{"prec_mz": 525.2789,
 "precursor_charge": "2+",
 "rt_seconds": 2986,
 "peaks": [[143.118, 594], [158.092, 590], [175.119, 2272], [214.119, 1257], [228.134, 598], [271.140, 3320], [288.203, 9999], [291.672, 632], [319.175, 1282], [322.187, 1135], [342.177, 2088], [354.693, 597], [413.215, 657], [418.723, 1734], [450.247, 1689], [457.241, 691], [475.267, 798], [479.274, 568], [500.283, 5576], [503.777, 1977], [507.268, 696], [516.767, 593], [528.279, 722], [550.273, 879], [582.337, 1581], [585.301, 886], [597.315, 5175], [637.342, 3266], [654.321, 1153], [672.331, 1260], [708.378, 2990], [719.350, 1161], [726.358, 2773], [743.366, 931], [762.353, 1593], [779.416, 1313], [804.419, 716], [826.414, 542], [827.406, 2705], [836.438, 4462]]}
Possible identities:
#1 (carb)-GLGAAHPDLR: secure
Modified residues: carbamylation on the N-terminus
Formula: C44H72N16O14
Monoisotopic mass: 1048.5414 Da
Explained intensity: 62%
From protein: CCAAT/enhancer-binding protein alpha (CEBPA, P49715)
Protein positions: 255-264
Organism: Homo sapiens
Observed mass: 1048.543 Da
Order not shown by the fragments: P7-D8
Fragment annotation:
  158.092 y1-17
  175.119 y1
  214.119 b2
  271.140 b3
  288.203 y2
  319.175 y5^2
  342.177 b4
  354.693 y6^2
  413.215 b5
  418.723 y8^2
  475.267 y9^2
  500.283 y4
  516.767 p-17^2
  550.273 b6
  637.342 y5
  708.378 y6
  762.353 b8
  779.416 y7
  836.438 y8

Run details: Organism of origin: Homo sapiens. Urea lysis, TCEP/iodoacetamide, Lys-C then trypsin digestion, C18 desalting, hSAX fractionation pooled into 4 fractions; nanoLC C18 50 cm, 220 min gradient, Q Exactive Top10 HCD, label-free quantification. Sample conditions: strain: NB4; material: cells; medium: RPMI-1640; method: label-free nanoLC-MS/MS, Q Exactive, Top10 HCD. The proteins were cleaved with trypsin. Dissociation method: HCD.